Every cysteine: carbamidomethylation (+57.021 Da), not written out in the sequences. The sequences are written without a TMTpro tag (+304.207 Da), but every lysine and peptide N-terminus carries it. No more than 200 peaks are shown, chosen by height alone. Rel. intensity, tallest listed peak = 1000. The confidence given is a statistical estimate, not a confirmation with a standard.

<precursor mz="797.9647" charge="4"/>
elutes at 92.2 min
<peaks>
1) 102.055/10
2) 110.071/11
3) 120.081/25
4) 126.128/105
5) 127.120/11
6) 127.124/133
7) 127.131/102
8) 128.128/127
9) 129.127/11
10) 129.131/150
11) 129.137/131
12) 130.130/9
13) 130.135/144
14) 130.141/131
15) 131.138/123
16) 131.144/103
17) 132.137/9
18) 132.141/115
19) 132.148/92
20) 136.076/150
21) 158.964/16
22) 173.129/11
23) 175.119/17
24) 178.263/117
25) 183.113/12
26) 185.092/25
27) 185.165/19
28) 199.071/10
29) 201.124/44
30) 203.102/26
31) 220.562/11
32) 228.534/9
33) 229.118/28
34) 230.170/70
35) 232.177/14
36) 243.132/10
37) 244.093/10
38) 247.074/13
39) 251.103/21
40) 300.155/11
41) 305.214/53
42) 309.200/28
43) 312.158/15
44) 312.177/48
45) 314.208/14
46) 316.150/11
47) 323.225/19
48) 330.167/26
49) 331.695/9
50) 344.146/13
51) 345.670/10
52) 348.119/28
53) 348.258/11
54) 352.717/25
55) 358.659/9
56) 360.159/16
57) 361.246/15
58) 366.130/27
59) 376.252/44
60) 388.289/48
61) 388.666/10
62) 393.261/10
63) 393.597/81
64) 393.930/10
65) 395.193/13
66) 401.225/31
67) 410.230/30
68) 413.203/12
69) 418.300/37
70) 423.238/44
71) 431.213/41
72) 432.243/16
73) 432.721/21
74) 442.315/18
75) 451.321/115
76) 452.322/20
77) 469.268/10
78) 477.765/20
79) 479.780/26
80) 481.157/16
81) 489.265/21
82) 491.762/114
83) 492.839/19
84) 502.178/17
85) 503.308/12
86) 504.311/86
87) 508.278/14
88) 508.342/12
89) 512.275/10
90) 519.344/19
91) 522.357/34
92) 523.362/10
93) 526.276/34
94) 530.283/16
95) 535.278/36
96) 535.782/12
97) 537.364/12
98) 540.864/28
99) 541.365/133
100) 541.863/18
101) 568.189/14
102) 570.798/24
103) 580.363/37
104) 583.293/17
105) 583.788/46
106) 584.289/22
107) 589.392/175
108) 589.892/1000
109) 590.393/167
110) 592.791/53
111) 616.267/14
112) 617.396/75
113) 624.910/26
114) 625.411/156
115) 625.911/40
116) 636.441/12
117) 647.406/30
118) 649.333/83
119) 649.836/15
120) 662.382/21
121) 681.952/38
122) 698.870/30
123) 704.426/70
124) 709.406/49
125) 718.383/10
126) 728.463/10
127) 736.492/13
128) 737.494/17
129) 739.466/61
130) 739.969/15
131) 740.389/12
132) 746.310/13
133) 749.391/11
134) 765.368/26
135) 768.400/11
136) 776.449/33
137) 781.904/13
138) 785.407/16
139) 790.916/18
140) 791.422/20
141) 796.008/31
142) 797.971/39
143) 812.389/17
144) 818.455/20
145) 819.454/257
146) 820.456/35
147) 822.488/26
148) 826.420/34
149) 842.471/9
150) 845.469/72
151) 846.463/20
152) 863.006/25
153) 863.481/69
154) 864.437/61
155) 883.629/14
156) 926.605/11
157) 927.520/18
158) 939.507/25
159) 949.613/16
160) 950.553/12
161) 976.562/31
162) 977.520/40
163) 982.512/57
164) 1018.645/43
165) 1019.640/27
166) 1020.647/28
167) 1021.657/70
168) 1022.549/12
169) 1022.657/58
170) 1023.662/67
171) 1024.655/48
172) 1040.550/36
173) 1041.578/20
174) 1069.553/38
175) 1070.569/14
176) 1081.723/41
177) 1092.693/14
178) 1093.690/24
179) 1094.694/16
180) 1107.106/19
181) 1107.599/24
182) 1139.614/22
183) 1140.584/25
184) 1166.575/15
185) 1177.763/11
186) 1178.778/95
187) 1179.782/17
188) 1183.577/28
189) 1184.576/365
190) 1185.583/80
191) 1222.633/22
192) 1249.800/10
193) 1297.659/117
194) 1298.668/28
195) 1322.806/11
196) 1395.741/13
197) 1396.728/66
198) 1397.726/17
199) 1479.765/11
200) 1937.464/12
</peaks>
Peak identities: {"451.32": "y1", "883.63": "y2", "442.32": "y2++", "492.84": "y3++", "1081.72": "y4", "541.37": "y4++", "361.25": "y4+++", "1178.78": "y5", "589.89": "y5++", "393.60": "y5+++", "625.41": "y6++", "681.95": "y7++", "739.47": "y8++", "796.01": "y9++", "376.25": "b1", "504.31": "b2", "617.40": "b3", "704.43": "b4", "819.45": "b5", "982.51": "b6", "1069.55": "b7", "1184.58": "b8", "1297.66": "b9", "1396.73": "b10", "1166.58": "b8-H2O", "1479.77": "b11-H2O", "348.26": "a1", "173.13": "int(LS-CO)", "183.11": "int(LS-H2O)", "185.09": "int(TT-H2O)", "201.12": "int(LS)", "203.10": "int(TT)", "229.12": "int(DI)", "251.10": "int(YS)", "300.16": "int(DLA)", "312.16": "int(TLD-H2O)", "314.21": "int(IVT)", "316.15": "int(LSD)", "330.17": "int(TLD)", "348.12": "int(SDY-H2O)", "366.13": "int(SDY)", "431.21": "int(TTLD)", "481.16": "int(DYSD)", "728.46": "int(PPTK)", "136.08": "Imm-Y", "305.21": "tag ion", "126.13": "reporter", "127.12": "reporter", "127.12": "reporter", "127.13": "reporter", "128.13": "reporter", "129.13": "reporter", "129.13": "reporter", "129.14": "reporter", "130.13": "reporter", "130.14": "reporter", "130.14": "reporter", "131.14": "reporter", "131.14": "reporter", "132.14": "reporter", "132.14": "reporter", "132.15": "reporter", "393.93": "y5+++ iso1", "452.32": "y1 iso1", "541.86": "y4++ iso1", "590.39": "y5++ iso1", "625.91": "y6++ iso1", "739.97": "y8++ iso1", "820.46": "b5 iso1", "1179.78": "y5 iso1", "1185.58": "b8 iso1", "1298.67": "b9 iso1", "1397.73": "b10 iso1"}
Top candidate: AQLSDYSDIVTTLDLAPPTKK (99%)
Molecular formula: C125[13C]21H241N27[15N]6O44
Precursor error: +4.2 ppm
Explained intensity: 62%
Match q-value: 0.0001
Source protein: Double-strand-break repair protein rad21 homolog (Rad21, Q61550)
Residues: 339-359
Order not fixed by the main ion series: none

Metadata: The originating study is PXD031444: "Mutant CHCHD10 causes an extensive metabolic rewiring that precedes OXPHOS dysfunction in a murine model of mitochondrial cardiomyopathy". The origin of the sample is Mus musculus. Protein cleavage by trypsin. Which instrument and fragmentation? Orbitrap Fusion Lumos and HCD.